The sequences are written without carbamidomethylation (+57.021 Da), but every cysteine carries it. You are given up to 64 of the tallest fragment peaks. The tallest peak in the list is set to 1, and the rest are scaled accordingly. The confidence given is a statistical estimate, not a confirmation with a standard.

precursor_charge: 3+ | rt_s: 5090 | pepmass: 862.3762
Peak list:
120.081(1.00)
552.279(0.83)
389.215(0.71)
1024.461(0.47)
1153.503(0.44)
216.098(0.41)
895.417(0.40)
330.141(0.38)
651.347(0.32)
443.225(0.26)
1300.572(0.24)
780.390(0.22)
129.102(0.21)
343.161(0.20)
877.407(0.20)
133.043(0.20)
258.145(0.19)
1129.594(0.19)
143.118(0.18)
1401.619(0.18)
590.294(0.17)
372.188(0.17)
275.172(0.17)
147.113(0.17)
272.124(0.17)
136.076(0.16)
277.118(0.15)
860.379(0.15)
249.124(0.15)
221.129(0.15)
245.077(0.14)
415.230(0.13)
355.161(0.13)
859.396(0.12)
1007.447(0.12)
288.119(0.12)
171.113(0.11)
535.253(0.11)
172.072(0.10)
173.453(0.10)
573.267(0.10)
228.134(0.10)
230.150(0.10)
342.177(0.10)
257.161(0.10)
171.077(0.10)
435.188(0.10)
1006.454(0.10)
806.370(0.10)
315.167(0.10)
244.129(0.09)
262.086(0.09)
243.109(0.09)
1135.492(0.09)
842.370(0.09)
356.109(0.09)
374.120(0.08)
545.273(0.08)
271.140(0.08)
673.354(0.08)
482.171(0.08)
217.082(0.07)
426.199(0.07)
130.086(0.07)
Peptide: TNNLFSEAFCTFEEDEVYNQK (confident)
Calculated mass: 2584.1064 Da; Mass error: +0.1 ppm; Matched intensity: 79%; Cleavages seen: 16 of 20; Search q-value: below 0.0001; Protein's organism: Sulfurospirillum multivorans; Observed mass: 2584.107 Da; Order not fixed by the main ion series: T1-N2, S6-E7, F9-C10
Peak identities: 120.081 (imm. F); 129.102 (y1-H2O); 130.086 (y1-NH3); 133.043 (imm. C(cam)); 136.076 (imm. Y); 147.113 (y1); 216.098 (b2); 217.082 (int(SE)); 221.129 (int(TF-CO)); 228.134 (int(NL)); 243.109 (int(NQ)); 245.077 (int(ED)); 249.124 (int(TF)); 257.161 (y2-H2O); 258.145 (y2-NH3); 262.086 (int(CT)); 275.172 (y2); 277.118 (int(FE)); 288.119 (int(SEA)); 330.141 (b3); 342.177 (int(NNL)); 356.109 (int(EED-H2O)); 372.188 (y3-NH3); 374.120 (int(EED)); 389.215 (y3); 415.230 (a4); 426.199 (b4-NH3); 435.188 (int(FSEA)); 443.225 (b4); 535.253 (y4-NH3); 552.279 (y4); 573.267 (b5-NH3); 590.294 (b5); 651.347 (y5); 780.390 (y6); 806.370 (b7); 859.396 (b8-H2O); 860.379 (b8-NH3); 877.407 (b8); 895.417 (y7); 1007.447 (b9-NH3); 1135.492 (y9-H2O); 1153.503 (y9); 1300.572 (y10); 1401.619 (y11)

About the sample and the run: Species listed for the study: Sulfurospirillum multivorans and Sulfurospirillum cavolei NBRC 109482. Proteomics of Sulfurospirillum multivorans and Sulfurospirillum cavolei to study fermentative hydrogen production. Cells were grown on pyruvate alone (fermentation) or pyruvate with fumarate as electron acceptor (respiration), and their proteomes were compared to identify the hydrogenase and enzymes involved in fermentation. Experimental condition: material: cells; extract: crude extract, short SDS gel cleanup. Proteins were digested with trypsin. The mass spectrometer used was Orbitrap Fusion, with HCD as the fragmentation method.